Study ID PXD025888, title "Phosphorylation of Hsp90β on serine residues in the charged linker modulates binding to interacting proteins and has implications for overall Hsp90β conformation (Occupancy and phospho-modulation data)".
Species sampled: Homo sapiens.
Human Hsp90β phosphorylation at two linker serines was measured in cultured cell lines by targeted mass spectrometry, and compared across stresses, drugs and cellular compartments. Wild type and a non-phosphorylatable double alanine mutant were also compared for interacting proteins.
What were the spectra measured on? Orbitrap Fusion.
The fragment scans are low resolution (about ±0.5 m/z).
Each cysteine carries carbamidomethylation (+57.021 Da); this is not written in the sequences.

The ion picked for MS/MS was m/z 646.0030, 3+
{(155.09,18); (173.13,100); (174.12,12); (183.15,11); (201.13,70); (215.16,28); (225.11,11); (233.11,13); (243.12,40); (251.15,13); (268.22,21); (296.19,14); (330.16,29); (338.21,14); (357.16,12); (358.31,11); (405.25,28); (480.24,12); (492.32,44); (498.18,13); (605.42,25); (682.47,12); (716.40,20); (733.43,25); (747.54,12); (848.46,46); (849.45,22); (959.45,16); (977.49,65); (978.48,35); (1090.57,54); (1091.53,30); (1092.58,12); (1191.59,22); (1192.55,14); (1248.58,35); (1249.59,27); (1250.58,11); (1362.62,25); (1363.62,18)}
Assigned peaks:
- y1 +K[Label:13C(6)15N(2)], 155.09
- y2 +L, 268.22
- y3 +H, 405.25
- y4 +S, 492.32
- y5 +L, 605.42
- y6 +Q, 733.43
- y7 +D, 848.46
- y8 +E, 977.49
- y9 +L, 1090.57
- y10 +T, 1191.59
- y11 +G, 1248.58
- y12 +N, 1362.62
- y13(2+) +M, 747.54
- b2 +IS, 201.13
- b9, 959.45
- y2-17, 251.15
- y6-17, 716.40
- b2-18, 183.15
- b3-18, 296.19
- a2, 173.13
- b9(2+) or y8-18(2+), 480.24
- y7 isotope, 849.45
- y8 isotope, 978.48
- y9 isotope, 1091.53
- y10 isotope, 1192.55
- y11 isotope, 1249.59
- y12 isotope, 1363.62
Best match: ISIEMNGTLEDQLSHLK[Label:13C(6)15N(2)]
Reliability: secure, 99%
Modifications: a heavy SILAC label on K17
Calculated mass: 1934.9863 Da
Source protein: Alpha-actinin-4 (ACTN4, O43707)
Position in protein: 675-691
Observed mass: 1934.987 Da
Residues whose order the peaks leave open: I1-S2, I3-E4